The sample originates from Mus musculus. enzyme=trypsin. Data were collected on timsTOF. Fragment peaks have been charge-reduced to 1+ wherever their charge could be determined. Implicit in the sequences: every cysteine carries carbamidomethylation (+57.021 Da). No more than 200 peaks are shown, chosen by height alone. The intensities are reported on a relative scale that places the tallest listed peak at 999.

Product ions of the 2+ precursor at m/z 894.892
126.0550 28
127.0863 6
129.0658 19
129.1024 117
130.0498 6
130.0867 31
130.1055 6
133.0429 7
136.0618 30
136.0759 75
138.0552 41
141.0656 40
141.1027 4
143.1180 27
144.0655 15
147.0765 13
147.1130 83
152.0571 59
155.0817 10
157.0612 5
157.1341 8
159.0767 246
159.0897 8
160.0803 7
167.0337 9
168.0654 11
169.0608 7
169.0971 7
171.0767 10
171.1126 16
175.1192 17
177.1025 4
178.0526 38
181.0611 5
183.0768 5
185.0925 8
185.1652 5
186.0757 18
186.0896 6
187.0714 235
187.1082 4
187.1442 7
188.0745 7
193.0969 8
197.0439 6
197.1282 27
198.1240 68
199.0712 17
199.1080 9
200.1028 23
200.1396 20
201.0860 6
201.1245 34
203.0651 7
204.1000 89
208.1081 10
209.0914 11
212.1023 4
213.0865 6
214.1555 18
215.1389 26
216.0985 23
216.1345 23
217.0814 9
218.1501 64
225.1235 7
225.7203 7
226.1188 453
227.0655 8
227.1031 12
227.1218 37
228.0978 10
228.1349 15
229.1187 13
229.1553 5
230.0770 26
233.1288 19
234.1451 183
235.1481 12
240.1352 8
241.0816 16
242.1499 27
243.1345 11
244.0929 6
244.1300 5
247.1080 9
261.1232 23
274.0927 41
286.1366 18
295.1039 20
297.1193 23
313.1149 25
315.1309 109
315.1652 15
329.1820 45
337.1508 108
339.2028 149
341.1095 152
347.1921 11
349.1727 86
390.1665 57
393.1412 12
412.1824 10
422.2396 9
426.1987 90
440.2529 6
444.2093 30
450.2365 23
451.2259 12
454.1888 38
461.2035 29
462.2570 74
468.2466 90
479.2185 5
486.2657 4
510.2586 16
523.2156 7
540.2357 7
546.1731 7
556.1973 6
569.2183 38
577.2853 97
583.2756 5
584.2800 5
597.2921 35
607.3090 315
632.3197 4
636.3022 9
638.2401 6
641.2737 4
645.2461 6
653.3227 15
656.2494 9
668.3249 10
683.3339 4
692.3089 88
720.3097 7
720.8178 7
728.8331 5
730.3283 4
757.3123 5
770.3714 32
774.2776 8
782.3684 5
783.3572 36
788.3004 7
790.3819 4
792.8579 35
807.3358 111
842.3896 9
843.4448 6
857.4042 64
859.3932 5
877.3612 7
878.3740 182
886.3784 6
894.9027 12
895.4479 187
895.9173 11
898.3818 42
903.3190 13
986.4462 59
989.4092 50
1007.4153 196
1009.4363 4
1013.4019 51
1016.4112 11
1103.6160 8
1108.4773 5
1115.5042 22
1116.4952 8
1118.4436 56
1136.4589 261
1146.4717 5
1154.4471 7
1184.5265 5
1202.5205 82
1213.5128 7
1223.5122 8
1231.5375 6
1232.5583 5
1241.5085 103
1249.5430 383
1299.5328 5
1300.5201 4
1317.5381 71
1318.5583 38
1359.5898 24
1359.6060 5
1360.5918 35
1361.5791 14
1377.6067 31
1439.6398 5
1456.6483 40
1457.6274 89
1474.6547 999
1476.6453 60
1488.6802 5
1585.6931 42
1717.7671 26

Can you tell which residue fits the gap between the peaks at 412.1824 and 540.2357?
The gap is 128.0533, which matches glutamine (Q), residue mass 128.0586.

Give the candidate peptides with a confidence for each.
DAQPQLEEADDDLDSK
How sure: 99%

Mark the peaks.
y1 (147.1130); y2 (234.1451); y3 (349.1727); y4 (462.2570); y5 (577.2853); y6 (692.3089); y7 (807.3358); y8 (878.3740); y9 (1007.4153); y10 (1136.4589); y11 (1249.5430); y12 (1377.6067); y13 (1474.6547); b2 (187.0714); b3 (315.1309); b4 (412.1824); b5 (540.2357); b6 (653.3227); b7 (782.3684); y1-H2O (129.1024); y1-NH3 (130.0867); y2-H2O (216.1345); y9-H2O (989.4092); y10-H2O (1118.4436); y11-H2O (1231.5375); y12-H2O (1359.5898); y13-H2O (1456.6483); y13-NH3 (1457.6274); y13-H2O++ (728.8331); y14-NH3 (1585.6931); y14-H2O++ (792.8579); b2-H2O (169.0608); b3-H2O (297.1193); b5-NH3 (523.2156); b6-NH3 (636.3022); a2 (159.0767); p-NH3++ (886.3784); int(EA-H2O) (183.0768); int(QP-CO) (198.1240); int(AQ) (200.1028); int(EA) (201.0860); int(DL-CO) (201.1245); int(DS) (203.0651); int(QL-CO) (214.1555); int(LE-CO) (215.1389); int(LE-H2O) (225.1235); int(QP) (226.1188); int(DL) (229.1187); int(QL) (242.1499); int(LE) (243.1345); int(PQL) (339.2028); int(PQLE) (468.2466); int(PQLEE) (597.2921); int(PQLEEA) (668.3249); y1-H2O M+1 (130.1055); a2 M+1 (160.0803); b2 M+1 (188.0745); int(QP) M+1 (227.1218); y2 M+1 (235.1481); y12-H2O M+1 (1360.5918)

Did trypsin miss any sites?
None.

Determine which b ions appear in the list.
b2, b3, b4, b5, b6 and b7.